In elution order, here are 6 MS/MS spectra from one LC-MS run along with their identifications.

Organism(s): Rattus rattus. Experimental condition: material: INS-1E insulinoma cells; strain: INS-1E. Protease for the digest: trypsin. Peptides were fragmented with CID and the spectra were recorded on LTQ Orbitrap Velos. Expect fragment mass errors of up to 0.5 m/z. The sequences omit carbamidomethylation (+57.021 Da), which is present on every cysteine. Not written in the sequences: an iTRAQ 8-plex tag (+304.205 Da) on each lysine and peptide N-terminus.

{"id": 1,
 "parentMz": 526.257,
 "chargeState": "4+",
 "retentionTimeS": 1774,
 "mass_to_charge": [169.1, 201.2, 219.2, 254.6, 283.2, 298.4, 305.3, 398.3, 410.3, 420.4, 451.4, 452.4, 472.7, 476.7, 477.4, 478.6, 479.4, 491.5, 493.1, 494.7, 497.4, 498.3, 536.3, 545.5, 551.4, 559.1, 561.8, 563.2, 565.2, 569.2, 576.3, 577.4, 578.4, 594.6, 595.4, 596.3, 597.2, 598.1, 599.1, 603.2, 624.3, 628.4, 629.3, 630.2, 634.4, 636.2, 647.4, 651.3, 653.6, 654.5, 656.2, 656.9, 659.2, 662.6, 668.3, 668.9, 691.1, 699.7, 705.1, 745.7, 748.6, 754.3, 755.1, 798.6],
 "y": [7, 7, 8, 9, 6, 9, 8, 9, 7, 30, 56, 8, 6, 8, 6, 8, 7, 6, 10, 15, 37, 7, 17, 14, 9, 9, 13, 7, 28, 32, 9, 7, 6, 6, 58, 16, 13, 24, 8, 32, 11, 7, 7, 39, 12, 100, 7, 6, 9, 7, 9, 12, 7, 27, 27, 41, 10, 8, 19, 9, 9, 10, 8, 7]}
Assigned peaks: 451.4 -> y1; 477.4 -> y6²⁺; 798.6 -> y12²⁺; 420.4 -> b1; 668.3 -> b10²⁺; 576.3 -> b3-H2O; 452.4 -> y1 iso1
First choice: DSSHSEDSEGTTNK
Probability correct: 98%
Alternative assignments: none
Calculated mass: 2101.0021 Da

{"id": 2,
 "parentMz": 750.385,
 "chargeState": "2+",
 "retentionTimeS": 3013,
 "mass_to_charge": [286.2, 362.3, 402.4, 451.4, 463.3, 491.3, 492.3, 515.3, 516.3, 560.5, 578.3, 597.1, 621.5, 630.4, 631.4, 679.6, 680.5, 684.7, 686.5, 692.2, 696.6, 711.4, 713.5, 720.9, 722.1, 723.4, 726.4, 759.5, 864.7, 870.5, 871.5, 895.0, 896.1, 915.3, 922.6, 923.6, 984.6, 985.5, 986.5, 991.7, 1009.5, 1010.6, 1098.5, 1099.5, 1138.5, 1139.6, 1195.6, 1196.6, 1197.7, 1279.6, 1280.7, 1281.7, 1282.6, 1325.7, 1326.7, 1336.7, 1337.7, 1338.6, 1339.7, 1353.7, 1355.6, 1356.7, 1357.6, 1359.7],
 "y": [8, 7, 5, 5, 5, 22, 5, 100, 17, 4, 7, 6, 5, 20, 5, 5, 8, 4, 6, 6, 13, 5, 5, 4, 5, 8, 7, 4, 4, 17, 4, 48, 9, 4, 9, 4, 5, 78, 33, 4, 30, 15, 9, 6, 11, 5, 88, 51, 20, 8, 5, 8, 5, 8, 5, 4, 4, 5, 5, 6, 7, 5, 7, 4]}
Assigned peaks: 402.4 -> y3; 515.3 -> y4; 630.4 -> y5; 759.5 -> y6; 922.6 -> y7; 1009.5 -> y8; 1138.5 -> y9; 362.3 -> b1; 491.3 -> b2; 578.3 -> b3; 870.5 -> b5; 985.5 -> b6; 1098.5 -> b7; 1197.7 -> b8; 1325.7 -> b9; 286.2 -> y2-NH3; 560.5 -> b3-H2O; 723.4 -> b4-H2O; 463.3 -> a2; 713.5 -> a4; 492.3 -> b2 iso1; 516.3 -> y4 iso1; 631.4 -> y5 iso1; 871.5 -> b5 iso1; 923.6 -> y7 iso1; 986.5 -> b6 iso1; 1010.6 -> y8 iso1; 1099.5 -> b7 iso1; 1139.6 -> y9 iso1; 1326.7 -> b9 iso1
First choice: GESYEDLVQR
Probability correct: 99%
Alternative assignments: none
Calculated mass: 1498.7570 Da

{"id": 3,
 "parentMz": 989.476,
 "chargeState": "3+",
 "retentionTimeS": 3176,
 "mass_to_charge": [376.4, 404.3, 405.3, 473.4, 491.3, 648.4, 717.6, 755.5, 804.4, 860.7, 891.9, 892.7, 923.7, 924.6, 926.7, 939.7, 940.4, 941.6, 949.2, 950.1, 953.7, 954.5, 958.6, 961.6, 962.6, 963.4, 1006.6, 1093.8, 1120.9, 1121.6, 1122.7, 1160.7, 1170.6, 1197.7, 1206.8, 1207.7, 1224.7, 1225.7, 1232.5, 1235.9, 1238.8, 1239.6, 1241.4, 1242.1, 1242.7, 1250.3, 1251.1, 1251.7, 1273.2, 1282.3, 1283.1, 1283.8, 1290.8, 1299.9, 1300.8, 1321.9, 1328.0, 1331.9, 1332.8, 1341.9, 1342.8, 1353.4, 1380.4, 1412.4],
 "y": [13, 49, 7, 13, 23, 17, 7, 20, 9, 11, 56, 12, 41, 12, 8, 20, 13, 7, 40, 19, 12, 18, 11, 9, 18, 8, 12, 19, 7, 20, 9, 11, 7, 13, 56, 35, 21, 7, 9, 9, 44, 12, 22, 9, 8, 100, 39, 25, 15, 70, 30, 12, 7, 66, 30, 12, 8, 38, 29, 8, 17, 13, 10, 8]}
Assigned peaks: 648.4 -> y6; 1342.8 -> y11; 923.7 -> y16²⁺; 1238.8 -> y22²⁺; 1282.3 -> y23²⁺; 404.3 -> b1; 491.3 -> b2; 717.6 -> b4; 804.4 -> b5; 1006.6 -> b7; 1121.6 -> b8; 1353.4 -> b22²⁺; 1273.2 -> y23-H2O²⁺; 473.4 -> b2-H2O; 376.4 -> a1; 405.3 -> b1 iso1; 1122.7 -> b8 iso1
First choice: VSPESSDDTSTTIVYRM(+15.99)ESLGERS
Probability correct: 90%
Alternative assignments: none
Calculated mass: 2965.4129 Da; Protein match: Isoform 2 of Glutaminase kidney isoform, mitochondrial (Gls, P13264-2)

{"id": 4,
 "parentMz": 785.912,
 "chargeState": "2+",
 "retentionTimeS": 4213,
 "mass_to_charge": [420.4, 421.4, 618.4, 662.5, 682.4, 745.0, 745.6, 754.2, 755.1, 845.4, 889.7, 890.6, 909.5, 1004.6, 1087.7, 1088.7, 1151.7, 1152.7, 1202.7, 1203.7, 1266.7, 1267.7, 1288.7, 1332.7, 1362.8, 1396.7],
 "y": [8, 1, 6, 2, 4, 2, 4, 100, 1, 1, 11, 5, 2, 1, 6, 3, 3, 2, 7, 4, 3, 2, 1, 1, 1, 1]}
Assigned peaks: 889.7 -> y7; 1151.7 -> y9; 420.4 -> b1; 682.4 -> b3; 909.5 -> b5; 421.4 -> b1 iso1; 890.6 -> y7 iso1; 1152.7 -> y9 iso1
First choice: DM(+15.99)DNLFQLVR
Probability correct: 90%
Alternative assignments: none
Calculated mass: 1569.8128 Da

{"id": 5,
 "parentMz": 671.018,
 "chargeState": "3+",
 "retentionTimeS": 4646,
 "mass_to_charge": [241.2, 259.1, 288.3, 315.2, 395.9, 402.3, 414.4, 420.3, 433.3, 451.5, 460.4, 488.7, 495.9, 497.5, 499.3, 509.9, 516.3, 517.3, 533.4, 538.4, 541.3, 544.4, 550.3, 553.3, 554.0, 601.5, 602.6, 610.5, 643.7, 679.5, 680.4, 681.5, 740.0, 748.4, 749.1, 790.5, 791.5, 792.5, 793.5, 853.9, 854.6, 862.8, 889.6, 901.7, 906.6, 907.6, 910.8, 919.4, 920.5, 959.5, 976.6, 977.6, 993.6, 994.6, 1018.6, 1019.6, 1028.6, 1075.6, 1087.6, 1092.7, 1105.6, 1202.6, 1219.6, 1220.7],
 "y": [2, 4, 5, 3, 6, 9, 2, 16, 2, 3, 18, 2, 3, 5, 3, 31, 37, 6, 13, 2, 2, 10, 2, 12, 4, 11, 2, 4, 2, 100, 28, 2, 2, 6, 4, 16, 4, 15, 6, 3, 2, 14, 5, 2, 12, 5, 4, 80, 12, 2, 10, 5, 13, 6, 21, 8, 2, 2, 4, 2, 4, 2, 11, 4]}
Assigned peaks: 288.3 -> y2; 402.3 -> y3; 516.3 -> y4; 679.5 -> y5; 792.5 -> y6; 906.6 -> y7; 993.6 -> y8; 497.5 -> y8²⁺; 1092.7 -> y9; 420.3 -> b1; 533.4 -> b2; 790.5 -> b4; 460.4 -> b5²⁺; 1018.6 -> b6; 509.9 -> b6²⁺; 1105.6 -> b7; 553.3 -> b7²⁺; 1219.6 -> b8; 610.5 -> b8²⁺; 862.8 -> b12²⁺; 499.3 -> y4-NH3; 889.6 -> y7-NH3; 976.6 -> y8-NH3; 1075.6 -> y9-NH3; 544.4 -> b7-H2O²⁺; 1202.6 -> b8-NH3; 601.5 -> b8-H2O²⁺; 919.4 -> b13²⁺ or b5; 517.3 -> y4 iso1; 680.4 -> y5 iso1; 791.5 -> b4 iso1; 793.5 -> y6 iso1; 907.6 -> y7 iso1; 977.6 -> y8-NH3 iso1; 994.6 -> y8 iso1; 1019.6 -> b6 iso1; 1220.7 -> b8 iso1
First choice: DLQEEVSNLYNNIR
Probability correct: 99%
Alternative assignments: none
Calculated mass: 2010.0325 Da

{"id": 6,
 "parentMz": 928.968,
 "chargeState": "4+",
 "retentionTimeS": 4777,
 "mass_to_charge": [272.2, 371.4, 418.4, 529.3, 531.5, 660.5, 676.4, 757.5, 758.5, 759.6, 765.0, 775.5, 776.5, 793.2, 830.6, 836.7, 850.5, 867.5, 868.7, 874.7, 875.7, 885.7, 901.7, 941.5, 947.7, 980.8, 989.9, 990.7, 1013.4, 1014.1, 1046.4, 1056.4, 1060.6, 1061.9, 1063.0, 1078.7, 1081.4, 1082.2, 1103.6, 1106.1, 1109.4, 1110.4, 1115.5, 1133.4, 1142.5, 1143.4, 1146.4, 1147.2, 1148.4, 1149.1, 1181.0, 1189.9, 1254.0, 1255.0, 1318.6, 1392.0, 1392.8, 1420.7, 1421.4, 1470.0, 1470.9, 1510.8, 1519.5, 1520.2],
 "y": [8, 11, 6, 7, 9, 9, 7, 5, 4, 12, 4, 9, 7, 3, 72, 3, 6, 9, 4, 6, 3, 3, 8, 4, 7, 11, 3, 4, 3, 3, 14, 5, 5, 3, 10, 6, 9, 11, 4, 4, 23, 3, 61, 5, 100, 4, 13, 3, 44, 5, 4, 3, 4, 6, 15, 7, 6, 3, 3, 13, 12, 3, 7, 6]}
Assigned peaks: 272.2 -> y2; 371.4 -> y3; 529.3 -> y5; 676.4 -> y6; 775.5 -> y7; 1078.7 -> y10; 793.2 -> b8²⁺; 1046.4 -> b12²⁺; 1081.4 -> b13²⁺; 1146.4 -> b14²⁺; 1392.0 -> b18²⁺; 1470.0 -> b20²⁺; 1519.5 -> b21²⁺; 757.5 -> y7-H2O; 1060.6 -> y10-H2O; 1318.6 -> b17²⁺ or y12-NH3
First choice: M(+15.99)LSELKEEYDDLAESEQFGVVM(+15.99)GTVPR
Probability correct: 99%
Alternative assignments: none
Calculated mass: 3711.8473 Da; Protein match: Protein diaphanous homolog 1 (Diaph1, F1M775)